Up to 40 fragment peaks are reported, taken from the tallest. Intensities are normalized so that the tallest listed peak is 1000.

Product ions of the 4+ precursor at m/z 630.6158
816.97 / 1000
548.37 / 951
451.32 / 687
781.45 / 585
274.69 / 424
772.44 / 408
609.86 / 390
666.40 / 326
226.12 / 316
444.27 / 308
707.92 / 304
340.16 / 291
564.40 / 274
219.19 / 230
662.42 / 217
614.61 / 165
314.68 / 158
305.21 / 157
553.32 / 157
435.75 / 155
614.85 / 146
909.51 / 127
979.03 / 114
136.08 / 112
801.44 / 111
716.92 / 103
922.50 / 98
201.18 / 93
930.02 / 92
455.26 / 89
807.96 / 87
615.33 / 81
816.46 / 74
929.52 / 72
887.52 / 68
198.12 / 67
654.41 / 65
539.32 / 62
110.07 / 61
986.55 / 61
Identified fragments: b13 2+ at 816.97 | y2 at 548.37 | y1 at 451.32 | b12 2+ at 781.45 | y2 2+ at 274.69 | b5 at 772.44 | b9 2+ at 609.86 | b10 2+ at 666.40 | internal-PQ at 226.12 | y5 2+ at 444.27 | y10 2+ at 707.92 | internal-PQN at 340.16 | y3 at 662.42 | b8 2+ at 553.32 | y5-NH3 2+ at 435.75 | b6 at 909.51 | b11 2+ at 716.92 | b15 2+ isotope at 930.02 | b6 2+ at 455.26 | b13-H2O 2+ at 807.96 | b15 2+ at 929.52 | y5 at 887.52 | internal-PQ-CO at 198.12 | imm(H) at 110.07 | b16 2+ at 986.55
Sequence: (+304.21)-VAPEAHPVLLTEAPQNPK(+304.21) (prob. 0.99)
Elemental formula: C100[13C]14H187N29[15N]2O32
Calculated mass: 2518.4369 Da
Mass error: -1.1 ppm
Intensity explained: 79%
Backbone bonds with an ion: 11 of 17
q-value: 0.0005
Measured neutral mass: 2518.434 Da
Residues whose order the peaks leave open: V1-A5, P7-V8, P14-Q15

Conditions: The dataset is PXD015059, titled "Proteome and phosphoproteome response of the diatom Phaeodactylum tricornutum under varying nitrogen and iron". The sample was taken from Phaeodactylum tricornutum. Conditions of this sample: material: cells. Digestion protease: trypsin. Spectra were acquired on LTQ Orbitrap Velos.